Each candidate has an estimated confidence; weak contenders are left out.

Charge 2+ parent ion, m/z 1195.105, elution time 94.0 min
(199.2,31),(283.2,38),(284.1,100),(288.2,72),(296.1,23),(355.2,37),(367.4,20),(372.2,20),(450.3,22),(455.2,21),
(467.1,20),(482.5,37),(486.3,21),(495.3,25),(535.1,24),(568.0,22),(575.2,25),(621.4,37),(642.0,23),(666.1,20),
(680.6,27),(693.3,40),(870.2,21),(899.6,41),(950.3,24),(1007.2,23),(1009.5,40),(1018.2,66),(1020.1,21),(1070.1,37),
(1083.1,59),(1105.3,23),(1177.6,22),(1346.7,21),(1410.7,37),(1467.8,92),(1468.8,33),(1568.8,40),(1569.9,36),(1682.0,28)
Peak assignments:
288.2,y2 +IR
621.4,y5 +FAD
899.6,y7 +YD
1410.7,y12
1467.8,y13 +G
1568.8,y14 +T
1682.0,y15 +L
1018.2,y19^2+
284.1,b3 +LIG
355.2,b4 +A
199.2,a2
680.6,a8
1468.8,y13 iso1
1569.9,y14 iso1
Hits:
1) LIGAPANALTGPDEAVYDFADIR, probability 90%
Theoretical neutral mass: 2388.1961 Da | Explained intensity: 49% | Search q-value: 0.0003 | Precursor neutral mass: 2388.195 Da | Stretches of unproven order: L1-G3, P5-A8, P12-V16, Y17-D18, F19-D21, I22-R23

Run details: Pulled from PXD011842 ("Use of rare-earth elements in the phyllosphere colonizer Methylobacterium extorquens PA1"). The sample comes from Methylorubrum extorquens PA1. Conditions of this sample: strain: PA1; material: bacterial cells. For digestion, trypsin was used. Run on Orbitrap Fusion, fragmented with HCD. MS2 resolution: low (0.5 m/z tolerance).